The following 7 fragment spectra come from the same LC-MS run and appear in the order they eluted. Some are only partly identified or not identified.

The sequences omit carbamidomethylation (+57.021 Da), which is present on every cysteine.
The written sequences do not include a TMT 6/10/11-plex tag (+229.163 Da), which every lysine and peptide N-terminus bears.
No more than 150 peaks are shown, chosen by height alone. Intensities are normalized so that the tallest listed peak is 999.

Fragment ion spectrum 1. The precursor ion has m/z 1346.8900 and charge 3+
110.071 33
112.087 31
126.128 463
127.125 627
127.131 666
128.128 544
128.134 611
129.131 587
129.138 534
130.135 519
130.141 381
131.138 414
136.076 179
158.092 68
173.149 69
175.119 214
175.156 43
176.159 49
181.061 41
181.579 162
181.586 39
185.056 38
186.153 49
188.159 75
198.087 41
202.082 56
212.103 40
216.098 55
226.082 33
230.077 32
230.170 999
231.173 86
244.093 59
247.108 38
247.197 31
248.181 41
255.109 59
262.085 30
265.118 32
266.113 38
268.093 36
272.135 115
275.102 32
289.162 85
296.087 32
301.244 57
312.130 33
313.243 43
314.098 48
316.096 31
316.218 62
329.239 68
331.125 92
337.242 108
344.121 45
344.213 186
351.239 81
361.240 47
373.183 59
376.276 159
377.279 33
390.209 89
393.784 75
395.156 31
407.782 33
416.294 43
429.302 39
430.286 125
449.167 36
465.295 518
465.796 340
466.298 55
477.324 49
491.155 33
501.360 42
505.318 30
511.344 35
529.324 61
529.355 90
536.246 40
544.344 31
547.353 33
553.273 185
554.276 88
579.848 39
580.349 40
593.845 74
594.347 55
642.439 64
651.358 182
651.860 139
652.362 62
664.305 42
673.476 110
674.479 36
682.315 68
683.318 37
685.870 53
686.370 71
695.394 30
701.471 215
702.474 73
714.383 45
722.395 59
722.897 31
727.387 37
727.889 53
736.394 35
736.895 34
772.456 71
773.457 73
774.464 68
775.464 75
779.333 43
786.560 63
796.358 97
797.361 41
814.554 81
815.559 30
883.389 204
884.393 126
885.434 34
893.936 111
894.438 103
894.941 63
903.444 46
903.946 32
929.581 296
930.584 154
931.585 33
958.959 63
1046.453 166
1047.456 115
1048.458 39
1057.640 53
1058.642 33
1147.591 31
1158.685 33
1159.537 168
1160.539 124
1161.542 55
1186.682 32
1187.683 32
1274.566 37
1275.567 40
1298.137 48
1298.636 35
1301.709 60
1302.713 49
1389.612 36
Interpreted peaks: 175.12 (y1) | 289.16 (y2) | 390.21 (y3) | 553.27 (y4) | 682.32 (y5) | 796.36 (y6) | 883.39 (y7) | 1046.45 (y8) | 1159.54 (y9) | 1274.57 (y10) | 344.21 (b1) | 701.47 (b2) | 351.24 (b2^2) | 814.55 (b3) | 407.78 (b3^2) | 929.58 (b4) | 465.30 (b4^2) | 1057.64 (b5) | 529.32 (b5^2) | 1186.68 (b6) | 593.85 (b6^2) | 1301.71 (b7) | 651.36 (b7^2) | 158.09 (y1-NH3) | 272.14 (y2-NH3) | 373.18 (y3-NH3) | 536.25 (y4-NH3) | 664.31 (y5-H2O) | 779.33 (y6-NH3) | 685.87 (b8-H3PO4^2) | 736.39 (b9-H3PO4^2) | 316.22 (a1) | 673.48 (a2) | 786.56 (a3) | 1158.69 (a6) | 198.09 (internal TN-H2O) | 202.08 (internal SN) | 216.10 (internal TN) | 230.08 (internal ND) | 244.09 (internal DQ) | 247.11 (internal YT-H2O) | 265.12 (internal YT) | 331.13 (internal SNE) | 344.12 (internal NND) | 112.09 (Imm-R-NH3) | 136.08 (Imm-Y) | 230.17 (tag ion) | 126.13 (reporter ion) | 127.13 (reporter ion) | 127.13 (reporter ion) | 128.13 (reporter ion) | 128.13 (reporter ion) | 129.13 (reporter ion) | 129.14 (reporter ion) | 130.14 (reporter ion) | 130.14 (reporter ion) | 131.14 (reporter ion) | 231.17 (tag ion 13C) | 465.80 (b4^2 13C) | 466.30 (b4^2 13C2) | 554.28 (y4 13C) | 594.35 (b6^2 13C) | 651.86 (b7^2 13C) | 652.36 (b7^2 13C2) | 674.48 (a2 13C) | 683.32 (y5 13C) | 686.37 (b8-H3PO4^2 13C) | 702.47 (b2 13C) | 736.90 (b9-H3PO4^2 13C) | 797.36 (y6 13C) | 815.56 (b3 13C) | 884.39 (y7 13C) | 930.58 (b4 13C) | 931.59 (b4 13C2) | 1047.46 (y8 13C) | 1048.46 (y8 13C2) | 1058.64 (b5 13C) | 1160.54 (y9 13C) | 1161.54 (y9 13C2) | 1187.68 (b6 13C) | 1275.57 (y10 13C) | 1302.71 (b7 13C)
Call: NKIDQEDS[Phospho]TM[Oxidation]SDEY[Phospho]NMNNDLYSNEYTNR with an M+1 precursor
Estimated probability: 0.40
Alternatives: NKIDQEDS[Phospho]TM[Oxidation]S[Phospho]DEYNMNNDLYSNEYTNR with an M+1 precursor - 0.30; NKIDQEDS[Phospho]T[Phospho]MSDEYNM[Oxidation]NNDLYSNEYTNR with an M+1 precursor - 0.15
Localization is not certain.
From protein: Uncharacterized protein (PF3D7_1241200, Q8I517)

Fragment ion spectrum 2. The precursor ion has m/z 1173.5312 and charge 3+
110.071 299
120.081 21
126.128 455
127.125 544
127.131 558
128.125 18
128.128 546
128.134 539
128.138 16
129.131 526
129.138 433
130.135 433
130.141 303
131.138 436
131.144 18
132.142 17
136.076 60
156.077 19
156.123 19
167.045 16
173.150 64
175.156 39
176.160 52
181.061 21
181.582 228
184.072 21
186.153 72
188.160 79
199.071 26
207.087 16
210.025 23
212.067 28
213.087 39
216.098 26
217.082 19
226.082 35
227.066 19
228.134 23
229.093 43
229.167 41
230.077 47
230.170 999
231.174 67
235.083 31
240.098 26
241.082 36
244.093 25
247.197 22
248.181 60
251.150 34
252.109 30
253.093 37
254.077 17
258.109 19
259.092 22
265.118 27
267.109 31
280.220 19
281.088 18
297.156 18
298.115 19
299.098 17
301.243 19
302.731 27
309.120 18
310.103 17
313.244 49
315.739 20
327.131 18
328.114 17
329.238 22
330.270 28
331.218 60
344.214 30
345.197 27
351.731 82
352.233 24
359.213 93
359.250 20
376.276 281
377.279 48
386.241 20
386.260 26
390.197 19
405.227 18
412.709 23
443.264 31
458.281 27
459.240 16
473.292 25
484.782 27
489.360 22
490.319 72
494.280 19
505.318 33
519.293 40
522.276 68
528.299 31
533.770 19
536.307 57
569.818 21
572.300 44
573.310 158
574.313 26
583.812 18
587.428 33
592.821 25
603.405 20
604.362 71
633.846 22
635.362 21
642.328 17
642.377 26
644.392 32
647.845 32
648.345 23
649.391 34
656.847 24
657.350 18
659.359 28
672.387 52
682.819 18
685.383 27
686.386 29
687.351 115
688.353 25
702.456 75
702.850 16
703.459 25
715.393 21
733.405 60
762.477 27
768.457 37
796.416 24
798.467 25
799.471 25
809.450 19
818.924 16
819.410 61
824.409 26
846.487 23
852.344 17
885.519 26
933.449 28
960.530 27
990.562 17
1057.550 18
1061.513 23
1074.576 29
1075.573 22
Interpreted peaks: 376.28 (y1) | 490.32 (y2) | 604.36 (y3) | 733.41 (y4) | 846.49 (y5) | 960.53 (y6) | 1074.58 (y7) | 587.43 (b1) | 702.46 (b2) | 351.73 (b2^2) | 359.25 (y1-NH3) | 473.29 (y2-NH3) | 715.39 (y4-H2O) | 1057.55 (y7-NH3) | 386.24 (b3-H3PO4^2) | 885.52 (b4-H3PO4) | 443.26 (b4-H3PO4^2) | 533.77 (b5-H3PO4^2) | 230.17 (tag ion) | 126.13 (reporter ion) | 127.13 (reporter ion) | 127.13 (reporter ion) | 128.13 (reporter ion) | 128.13 (reporter ion) | 128.13 (reporter ion) | 128.14 (reporter ion) | 129.13 (reporter ion) | 129.14 (reporter ion) | 130.14 (reporter ion) | 130.14 (reporter ion) | 131.14 (reporter ion) | 131.14 (reporter ion) | 132.14 (reporter ion 13C) | 231.17 (tag ion 13C) | 352.23 (b2^2 13C) | 377.28 (y1 13C) | 703.46 (b2 13C) | 1075.57 (y7 13C)
Call: KDS[Phospho]NT[Phospho]SEQLNNS[Phospho]NNSLNNLENNK
Estimated probability: 0.35
Alternatives: KDS[Phospho]NT[Phospho]SEQLNNSNNS[Phospho]LNNLENNK - 0.35; KDS[Phospho]NTS[Phospho]EQLNNS[Phospho]NNSLNNLENNK - 0.10; KDS[Phospho]NTS[Phospho]EQLNNSNNS[Phospho]LNNLENNK - 0.10
Localization is not certain.
From protein: DUF726-domain-containing protein (PF3D7_1205900, Q8I5Y6)

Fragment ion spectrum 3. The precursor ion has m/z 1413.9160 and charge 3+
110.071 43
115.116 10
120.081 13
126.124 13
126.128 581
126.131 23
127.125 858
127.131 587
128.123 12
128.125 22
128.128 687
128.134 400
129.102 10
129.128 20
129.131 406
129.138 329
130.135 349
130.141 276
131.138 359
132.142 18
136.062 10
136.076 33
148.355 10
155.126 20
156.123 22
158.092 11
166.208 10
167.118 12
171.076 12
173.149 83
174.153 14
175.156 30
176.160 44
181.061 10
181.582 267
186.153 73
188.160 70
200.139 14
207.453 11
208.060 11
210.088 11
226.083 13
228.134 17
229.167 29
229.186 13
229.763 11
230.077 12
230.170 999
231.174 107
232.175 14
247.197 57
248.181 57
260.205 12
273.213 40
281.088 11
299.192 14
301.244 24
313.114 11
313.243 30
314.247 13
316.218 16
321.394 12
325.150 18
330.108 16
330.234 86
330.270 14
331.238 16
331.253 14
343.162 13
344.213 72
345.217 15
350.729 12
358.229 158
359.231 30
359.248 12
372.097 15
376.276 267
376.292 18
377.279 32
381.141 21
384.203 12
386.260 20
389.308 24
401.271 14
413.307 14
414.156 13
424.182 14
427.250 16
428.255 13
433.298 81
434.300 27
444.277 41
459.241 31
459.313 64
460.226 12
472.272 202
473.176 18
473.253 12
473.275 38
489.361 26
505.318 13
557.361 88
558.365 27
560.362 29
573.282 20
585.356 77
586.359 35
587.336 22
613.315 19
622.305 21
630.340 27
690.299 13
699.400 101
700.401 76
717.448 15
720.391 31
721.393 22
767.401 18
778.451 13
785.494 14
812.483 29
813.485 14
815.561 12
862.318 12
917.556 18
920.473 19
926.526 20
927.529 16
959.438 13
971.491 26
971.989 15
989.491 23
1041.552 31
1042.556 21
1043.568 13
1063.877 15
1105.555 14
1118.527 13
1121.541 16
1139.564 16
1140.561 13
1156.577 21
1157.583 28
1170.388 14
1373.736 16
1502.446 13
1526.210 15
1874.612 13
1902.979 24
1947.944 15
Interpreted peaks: 376.28 (y1) | 358.23 (b1) | 472.27 (b2) | 585.36 (b3) | 699.40 (b4) | 812.48 (b5) | 926.53 (b6) | 1041.55 (b7) | 1156.58 (b8) | 359.25 (y1-NH3) | 459.31 (y2-CH4SO) | 560.36 (y3-CH4SO) | 720.39 (y4-CH4SO) | 920.47 (y6-CH4SO) | 330.23 (a1) | 444.28 (a2) | 557.36 (a3) | 343.16 (internal LND) | 136.08 (Imm-Y) | 230.17 (tag ion) | 126.12 (reporter ion) | 126.13 (reporter ion) | 126.13 (reporter ion) | 127.13 (reporter ion) | 127.13 (reporter ion) | 128.12 (reporter ion) | 128.13 (reporter ion) | 128.13 (reporter ion) | 128.13 (reporter ion) | 129.13 (reporter ion) | 129.13 (reporter ion) | 129.14 (reporter ion) | 130.14 (reporter ion) | 130.14 (reporter ion) | 131.14 (reporter ion) | 132.14 (reporter ion 13C) | 231.17 (tag ion 13C) | 232.18 (tag ion 13C2) | 331.24 (a1 13C) | 359.23 (b1 13C) | 377.28 (y1 13C) | 473.28 (b2 13C) | 558.37 (a3 13C) | 586.36 (b3 13C) | 700.40 (b4 13C) | 721.39 (y4-CH4SO 13C) | 813.49 (b5 13C) | 927.53 (b6 13C) | 1042.56 (b7 13C) | 1043.57 (b7 13C2) | 1157.58 (b8 13C)
Call: QNINLNDDNTKDDAS[Phospho]NYNY[Phospho]EES[Phospho]AECTM[Oxidation]K
Estimated probability: 0.10
Alternatives: QNINLNDDNTKDDASNY[Phospho]NY[Phospho]EES[Phospho]AECTM[Oxidation]K - 0.10; QNINLNDDNTKDDASNYNY[Phospho]EES[Phospho]AECT[Phospho]M[Oxidation]K - 0.10; QNINLNDDNTKDDAS[Phospho]NY[Phospho]NYEES[Phospho]AECTM[Oxidation]K - 0.05
Localization is not certain.

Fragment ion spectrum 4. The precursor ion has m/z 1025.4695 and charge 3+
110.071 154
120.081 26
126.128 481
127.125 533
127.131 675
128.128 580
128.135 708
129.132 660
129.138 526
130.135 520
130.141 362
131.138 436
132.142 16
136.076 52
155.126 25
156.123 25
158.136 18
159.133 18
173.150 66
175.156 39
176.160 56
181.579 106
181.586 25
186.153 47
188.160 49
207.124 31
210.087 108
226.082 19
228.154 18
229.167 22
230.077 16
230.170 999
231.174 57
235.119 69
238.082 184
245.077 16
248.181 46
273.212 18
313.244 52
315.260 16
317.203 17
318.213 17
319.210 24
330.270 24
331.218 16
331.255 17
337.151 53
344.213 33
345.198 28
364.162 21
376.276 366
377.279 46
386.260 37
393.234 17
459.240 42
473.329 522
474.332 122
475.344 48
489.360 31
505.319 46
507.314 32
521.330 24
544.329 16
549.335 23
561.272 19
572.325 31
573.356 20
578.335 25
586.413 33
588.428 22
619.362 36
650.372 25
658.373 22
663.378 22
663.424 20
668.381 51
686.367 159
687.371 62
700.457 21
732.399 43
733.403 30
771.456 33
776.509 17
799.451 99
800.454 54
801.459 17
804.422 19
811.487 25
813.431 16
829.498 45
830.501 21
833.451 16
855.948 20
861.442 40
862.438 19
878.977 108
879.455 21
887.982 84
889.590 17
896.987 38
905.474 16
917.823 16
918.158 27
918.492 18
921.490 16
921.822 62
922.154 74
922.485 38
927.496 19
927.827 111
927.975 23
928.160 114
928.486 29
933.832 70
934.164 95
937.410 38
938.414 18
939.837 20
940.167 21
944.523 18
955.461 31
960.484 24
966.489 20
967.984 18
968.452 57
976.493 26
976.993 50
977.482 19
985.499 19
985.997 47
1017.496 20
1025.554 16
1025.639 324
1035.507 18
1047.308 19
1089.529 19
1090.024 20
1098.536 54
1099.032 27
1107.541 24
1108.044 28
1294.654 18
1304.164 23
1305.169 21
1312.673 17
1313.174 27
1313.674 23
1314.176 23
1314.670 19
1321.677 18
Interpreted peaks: 376.28 (y1) | 473.33 (y2) | 586.41 (y3) | 700.46 (y4) | 829.50 (y5) | 944.52 (y6) | 393.23 (b1) | 549.34 (b2) | 663.38 (b3) | 879.46 (b5) | 966.49 (b6) | 811.49 (y5-H2O) | 927.50 (y6-NH3) | 732.40 (b4-H2O) | 861.44 (b5-H2O) | 1035.51 (b7-H3PO4) | 136.08 (Imm-Y) | 230.17 (tag ion) | 126.13 (reporter ion) | 127.13 (reporter ion) | 127.13 (reporter ion) | 128.13 (reporter ion) | 128.14 (reporter ion) | 129.13 (reporter ion) | 129.14 (reporter ion) | 130.14 (reporter ion) | 130.14 (reporter ion) | 131.14 (reporter ion) | 132.14 (reporter ion 13C) | 231.17 (tag ion 13C) | 377.28 (y1 13C) | 474.33 (y2 13C) | 733.40 (b4-H2O 13C) | 830.50 (y5 13C) | 862.44 (b5-H2O 13C)
Call: YRNSESS[Phospho]Y[Phospho]KS[Phospho]MVDENIPK
Estimated probability: 0.80
Alternatives: YRNSES[Phospho]SY[Phospho]KS[Phospho]MVDENIPK - 0.10
Localization is not certain.
From protein: Uncharacterized protein (PF3D7_1336200, Q8IDW9)

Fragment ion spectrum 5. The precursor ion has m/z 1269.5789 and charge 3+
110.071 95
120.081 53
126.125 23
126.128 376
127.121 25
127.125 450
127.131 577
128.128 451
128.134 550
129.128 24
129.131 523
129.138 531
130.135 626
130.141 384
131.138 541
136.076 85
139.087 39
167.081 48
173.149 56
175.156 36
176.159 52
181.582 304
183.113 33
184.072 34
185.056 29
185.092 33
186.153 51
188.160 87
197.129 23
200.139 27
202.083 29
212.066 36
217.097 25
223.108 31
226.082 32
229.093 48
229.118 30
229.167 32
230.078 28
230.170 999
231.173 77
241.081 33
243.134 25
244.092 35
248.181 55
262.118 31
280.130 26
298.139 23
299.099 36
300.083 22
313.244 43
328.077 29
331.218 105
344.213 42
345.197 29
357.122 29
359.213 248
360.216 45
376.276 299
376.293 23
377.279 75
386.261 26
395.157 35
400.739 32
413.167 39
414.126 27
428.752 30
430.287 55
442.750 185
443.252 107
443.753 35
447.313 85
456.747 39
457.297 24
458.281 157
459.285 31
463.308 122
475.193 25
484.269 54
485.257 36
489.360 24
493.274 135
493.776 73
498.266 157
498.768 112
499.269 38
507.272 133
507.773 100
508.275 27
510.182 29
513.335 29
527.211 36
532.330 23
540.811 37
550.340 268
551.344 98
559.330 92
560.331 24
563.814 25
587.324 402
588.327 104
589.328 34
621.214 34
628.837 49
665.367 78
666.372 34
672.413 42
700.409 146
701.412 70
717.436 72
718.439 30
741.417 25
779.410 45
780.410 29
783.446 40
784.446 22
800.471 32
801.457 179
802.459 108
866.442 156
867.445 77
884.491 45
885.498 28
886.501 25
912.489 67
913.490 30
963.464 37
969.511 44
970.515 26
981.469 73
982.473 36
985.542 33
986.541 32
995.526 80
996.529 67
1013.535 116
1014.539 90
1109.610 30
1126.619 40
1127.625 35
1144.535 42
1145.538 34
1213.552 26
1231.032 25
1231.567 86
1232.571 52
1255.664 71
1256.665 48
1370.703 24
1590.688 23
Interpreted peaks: 376.28 (y1) | 463.31 (y2) | 550.34 (y3) | 665.37 (y4) | 779.41 (y5) | 866.44 (y6) | 981.47 (y7) | 1144.54 (y8) | 1231.57 (y9) | 359.21 (b1) | 458.28 (b2) | 587.32 (b3) | 700.41 (b4) | 532.33 (y3-H2O) | 963.46 (y7-H2O) | 1213.55 (y9-H2O) | 783.45 (b5-CH4SO) | 912.49 (b6-CH4SO) | 331.22 (a1) | 430.29 (a2) | 559.33 (a3) | 672.41 (a4) | 120.08 (Imm-F) | 136.08 (Imm-Y) | 230.17 (tag ion) | 126.13 (reporter ion) | 126.13 (reporter ion) | 127.12 (reporter ion) | 127.13 (reporter ion) | 127.13 (reporter ion) | 128.13 (reporter ion) | 128.13 (reporter ion) | 129.13 (reporter ion) | 129.13 (reporter ion) | 129.14 (reporter ion) | 130.14 (reporter ion) | 130.14 (reporter ion) | 131.14 (reporter ion) | 231.17 (tag ion 13C) | 360.22 (b1 13C) | 377.28 (y1 13C) | 459.29 (b2 13C) | 551.34 (y3 13C) | 560.33 (a3 13C) | 588.33 (b3 13C) | 589.33 (b3 13C2) | 666.37 (y4 13C) | 701.41 (b4 13C) | 780.41 (y5 13C) | 784.45 (b5-CH4SO 13C) | 867.45 (y6 13C) | 913.49 (b6-CH4SO 13C) | 982.47 (y7 13C) | 1145.54 (y8 13C) | 1232.57 (y9 13C)
Call: EVELM[Oxidation]ET[Phospho]IENLSDDIGSNNFSYDSNDSSK
Estimated probability: 0.50
Alternatives: EVELM[Oxidation]ETIENLSDDIGS[Phospho]NNFSYDSNDSSK - 0.20; EVELM[Oxidation]ETIENLS[Phospho]DDIGSNNFSYDSNDSSK - 0.15
Localization is not certain.
From protein: Uncharacterized protein (PF3D7_1328300, Q8IE43)

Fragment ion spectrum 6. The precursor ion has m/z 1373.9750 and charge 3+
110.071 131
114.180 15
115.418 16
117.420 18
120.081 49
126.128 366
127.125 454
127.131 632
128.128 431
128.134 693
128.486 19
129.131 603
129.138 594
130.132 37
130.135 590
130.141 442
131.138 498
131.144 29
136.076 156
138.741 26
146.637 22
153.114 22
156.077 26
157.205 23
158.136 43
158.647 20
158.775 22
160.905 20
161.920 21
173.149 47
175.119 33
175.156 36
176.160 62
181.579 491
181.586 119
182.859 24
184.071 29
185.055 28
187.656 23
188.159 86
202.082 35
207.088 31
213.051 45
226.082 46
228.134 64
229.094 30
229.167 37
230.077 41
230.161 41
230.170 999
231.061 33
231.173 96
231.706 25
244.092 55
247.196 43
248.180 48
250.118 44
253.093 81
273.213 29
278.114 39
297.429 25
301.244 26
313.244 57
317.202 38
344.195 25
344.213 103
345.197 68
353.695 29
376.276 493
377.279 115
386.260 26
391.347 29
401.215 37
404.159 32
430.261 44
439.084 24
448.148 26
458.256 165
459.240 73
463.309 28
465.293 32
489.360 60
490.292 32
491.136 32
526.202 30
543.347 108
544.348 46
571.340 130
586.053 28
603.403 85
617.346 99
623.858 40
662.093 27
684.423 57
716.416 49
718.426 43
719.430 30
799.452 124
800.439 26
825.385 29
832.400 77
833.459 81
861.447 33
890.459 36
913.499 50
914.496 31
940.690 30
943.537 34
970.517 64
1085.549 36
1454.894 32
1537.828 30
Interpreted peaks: 376.28 (y1) | 489.36 (y2) | 603.40 (y3) | 718.43 (y4) | 833.46 (y5) | 970.52 (y6) | 832.40 (y12^2) | 344.21 (b1) | 458.26 (b2) | 571.34 (b3) | 684.42 (b4) | 799.45 (b5) | 913.50 (b6) | 430.26 (a2) | 543.35 (a3) | 110.07 (Imm-H) | 136.08 (Imm-Y) | 230.17 (tag ion) | 126.13 (reporter ion) | 127.13 (reporter ion) | 127.13 (reporter ion) | 128.13 (reporter ion) | 128.13 (reporter ion) | 129.13 (reporter ion) | 129.14 (reporter ion) | 130.13 (reporter ion) | 130.14 (reporter ion) | 130.14 (reporter ion) | 131.14 (reporter ion) | 131.14 (reporter ion) | 231.17 (tag ion 13C) | 377.28 (y1 13C) | 544.35 (a3 13C) | 719.43 (y4 13C) | 914.50 (b6 13C)
Call: NNIIDNYNNYDDINSSNEIT[Phospho]IDGLNHDDNIK with an M+2 precursor
Estimated probability: 0.30
Alternatives: NNIIDNYNNYDDINS[Phospho]SNEITIDGLNHDDNIK with an M+2 precursor - 0.15; NNIIDNYNNYDDINSS[Phospho]NEITIDGLNHDDNIK with an M+2 precursor - 0.15; NNIIDNY[Phospho]NNYDDINSSNEITIDGLNHDDNIK with an M+2 precursor - 0.15
Localization is not certain.

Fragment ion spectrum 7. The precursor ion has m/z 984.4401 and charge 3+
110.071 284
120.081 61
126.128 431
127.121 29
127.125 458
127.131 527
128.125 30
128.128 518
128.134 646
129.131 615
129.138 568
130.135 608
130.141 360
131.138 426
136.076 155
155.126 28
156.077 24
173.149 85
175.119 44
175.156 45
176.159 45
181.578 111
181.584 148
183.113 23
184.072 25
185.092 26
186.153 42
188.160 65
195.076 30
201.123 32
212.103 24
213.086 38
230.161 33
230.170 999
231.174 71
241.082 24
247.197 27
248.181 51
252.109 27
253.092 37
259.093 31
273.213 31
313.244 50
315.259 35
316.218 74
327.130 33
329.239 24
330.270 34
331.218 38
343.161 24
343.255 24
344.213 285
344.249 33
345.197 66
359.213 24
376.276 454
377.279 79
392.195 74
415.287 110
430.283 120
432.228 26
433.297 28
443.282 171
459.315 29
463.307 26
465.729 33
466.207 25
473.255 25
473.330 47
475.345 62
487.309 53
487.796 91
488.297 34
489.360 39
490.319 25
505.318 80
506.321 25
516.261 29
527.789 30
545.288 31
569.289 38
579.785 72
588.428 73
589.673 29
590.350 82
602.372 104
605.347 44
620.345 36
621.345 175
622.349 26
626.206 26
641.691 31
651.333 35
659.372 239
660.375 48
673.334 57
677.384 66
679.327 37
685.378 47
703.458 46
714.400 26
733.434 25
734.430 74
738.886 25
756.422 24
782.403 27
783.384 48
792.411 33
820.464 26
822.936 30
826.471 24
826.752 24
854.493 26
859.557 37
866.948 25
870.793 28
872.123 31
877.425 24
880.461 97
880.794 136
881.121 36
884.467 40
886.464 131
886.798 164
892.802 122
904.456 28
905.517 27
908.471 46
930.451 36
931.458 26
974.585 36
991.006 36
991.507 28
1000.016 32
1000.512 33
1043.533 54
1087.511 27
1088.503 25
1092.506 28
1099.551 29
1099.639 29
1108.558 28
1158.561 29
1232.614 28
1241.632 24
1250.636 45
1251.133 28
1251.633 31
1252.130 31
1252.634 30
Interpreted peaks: 376.28 (y1) | 475.35 (y2) | 588.43 (y3) | 703.46 (y4) | 859.56 (y5) | 430.28 (y5^2) | 974.59 (y6) | 487.80 (y6^2) | 738.89 (y10^2) | 344.21 (b1) | 443.28 (b2) | 590.35 (b3) | 677.38 (b4) | 1232.61 (y8-NH3) | 822.94 (y12-H3PO4^2) | 659.37 (b4-H2O) | 756.42 (b5-H2O) | 316.22 (a1) | 415.29 (a2) | 120.08 (Imm-F) | 230.17 (tag ion) | 126.13 (reporter ion) | 127.12 (reporter ion) | 127.13 (reporter ion) | 127.13 (reporter ion) | 128.13 (reporter ion) | 128.13 (reporter ion) | 128.13 (reporter ion) | 129.13 (reporter ion) | 129.14 (reporter ion) | 130.14 (reporter ion) | 130.14 (reporter ion) | 131.14 (reporter ion) | 231.17 (tag ion 13C) | 377.28 (y1 13C) | 488.30 (y6^2 13C) | 660.38 (b4-H2O 13C)
Call: NVFSPS[Phospho]TS[Phospho]VS[Phospho]NICDDRDIVK
Estimated probability: 0.20
Alternatives: NVFSPS[Phospho]T[Phospho]S[Phospho]VSNICDDRDIVK - 0.10; NVFSPS[Phospho]T[Phospho]SVS[Phospho]NICDDRDIVK - 0.10; NVFS[Phospho]PSTS[Phospho]VS[Phospho]NICDDRDIVK - 0.10
Localization is not certain.

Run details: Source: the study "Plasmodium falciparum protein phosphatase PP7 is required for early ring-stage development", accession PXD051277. The sample is from Plasmodium falciparum 3D7. Recorded for this sample: strain: 3D7 DiCre PP7-HA:loxP; material: schizonts (saponin-lysed parasite pellet); medium: RPMI 1640 with Albumax II in human erythrocytes; extract: SMOAC phosphopeptide enrichment, basic reversed-phase fractionation; tmt channels: vehicle (DMSO) vs rapamycin-induced PP7 disruption, 5 each; fraction: fraction 4. Protein digestion was performed with trypsin. The fragmentation method was HCD, and the measurements were made on Orbitrap Eclipse.